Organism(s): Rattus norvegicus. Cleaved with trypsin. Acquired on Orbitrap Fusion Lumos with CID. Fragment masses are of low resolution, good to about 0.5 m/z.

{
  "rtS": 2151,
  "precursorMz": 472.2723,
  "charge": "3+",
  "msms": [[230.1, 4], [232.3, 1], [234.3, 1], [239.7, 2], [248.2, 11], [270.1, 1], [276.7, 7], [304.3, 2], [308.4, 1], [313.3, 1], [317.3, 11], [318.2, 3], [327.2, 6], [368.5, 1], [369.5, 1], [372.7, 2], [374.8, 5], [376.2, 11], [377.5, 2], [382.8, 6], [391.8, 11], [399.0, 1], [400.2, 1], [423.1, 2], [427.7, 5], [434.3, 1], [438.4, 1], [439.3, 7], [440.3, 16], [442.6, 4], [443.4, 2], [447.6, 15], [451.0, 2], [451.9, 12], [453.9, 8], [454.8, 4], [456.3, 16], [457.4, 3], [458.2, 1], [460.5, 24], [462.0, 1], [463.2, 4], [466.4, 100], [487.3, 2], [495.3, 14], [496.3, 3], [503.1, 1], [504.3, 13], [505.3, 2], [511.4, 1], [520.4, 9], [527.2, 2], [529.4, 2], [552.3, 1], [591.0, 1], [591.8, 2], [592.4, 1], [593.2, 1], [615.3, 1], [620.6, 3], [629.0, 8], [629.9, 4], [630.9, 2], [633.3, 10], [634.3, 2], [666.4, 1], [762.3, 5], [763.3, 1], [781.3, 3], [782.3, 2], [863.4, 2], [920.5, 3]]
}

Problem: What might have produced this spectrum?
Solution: (+229.16)-SHVTQEQK(+229.16), 99%

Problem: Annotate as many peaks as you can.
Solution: 376.2 [y1], 504.3 [y2], 633.3 [y3], 391.8 [b5(2+)], 456.3 [b6(2+)], 520.4 [b7(2+)], 382.8 [b5-H2O(2+)], 317.3 [y3(2+) or b1], 466.4 [prec-H2O(3+)], 505.3 [y2 13C], 634.3 [y3 13C]

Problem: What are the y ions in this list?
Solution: y1, y2 and y3.

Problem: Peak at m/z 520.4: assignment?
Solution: For m/z 520.4, the assignment is b7(2+): the first 7 residues (SHVTQEQ), charge 2+.

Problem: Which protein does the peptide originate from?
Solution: Homeobox domain-containing protein (Fam196b, A0ABK0LK71), residues 200 to 207.